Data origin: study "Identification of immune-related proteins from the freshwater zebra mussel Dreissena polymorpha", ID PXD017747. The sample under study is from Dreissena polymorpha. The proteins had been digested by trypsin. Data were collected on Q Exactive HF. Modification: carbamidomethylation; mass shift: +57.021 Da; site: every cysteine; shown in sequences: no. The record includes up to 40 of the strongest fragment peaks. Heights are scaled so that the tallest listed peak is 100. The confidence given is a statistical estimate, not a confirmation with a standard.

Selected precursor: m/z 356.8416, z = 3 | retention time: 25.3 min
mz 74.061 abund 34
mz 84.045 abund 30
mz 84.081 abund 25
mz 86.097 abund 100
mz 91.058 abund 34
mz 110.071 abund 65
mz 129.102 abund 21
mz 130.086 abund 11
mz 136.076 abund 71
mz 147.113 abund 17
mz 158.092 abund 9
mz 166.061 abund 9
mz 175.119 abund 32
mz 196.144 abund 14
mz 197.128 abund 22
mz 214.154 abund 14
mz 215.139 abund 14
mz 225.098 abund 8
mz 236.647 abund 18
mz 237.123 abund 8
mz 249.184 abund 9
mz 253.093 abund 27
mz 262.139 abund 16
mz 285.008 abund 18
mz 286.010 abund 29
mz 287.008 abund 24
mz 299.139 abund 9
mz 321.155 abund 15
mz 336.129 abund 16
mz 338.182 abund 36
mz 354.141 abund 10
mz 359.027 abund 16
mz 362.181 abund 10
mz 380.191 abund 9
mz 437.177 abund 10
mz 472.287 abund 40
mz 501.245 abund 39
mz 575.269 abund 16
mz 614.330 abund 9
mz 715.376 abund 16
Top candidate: TDHTIYYR
Est. probability: 0.99
PTMs: none
Precursor error: -0.6 ppm
Share of listed intensity explained: 57%
Bond coverage: 5 of 7
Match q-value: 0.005
Observed mass: 1067.503 Da
Identified fragments: immonium L/I = 86.097 | immonium Y = 136.076 | immonium H = 110.071 | y3 = 501.245 | y2 = 338.182 | a1 = 74.061 | y1 = 175.119 | int. DH = 253.093 | int. TI-H2O = 197.128 | y5 = 715.376 | b3-H2O = 336.129 | y2-NH3 = 321.155 | int. TI = 215.139 | b3 = 354.141 | b4-H2O = 437.177 | y4 = 614.330 | y1-NH3 = 158.092 | int. DH-CO = 225.098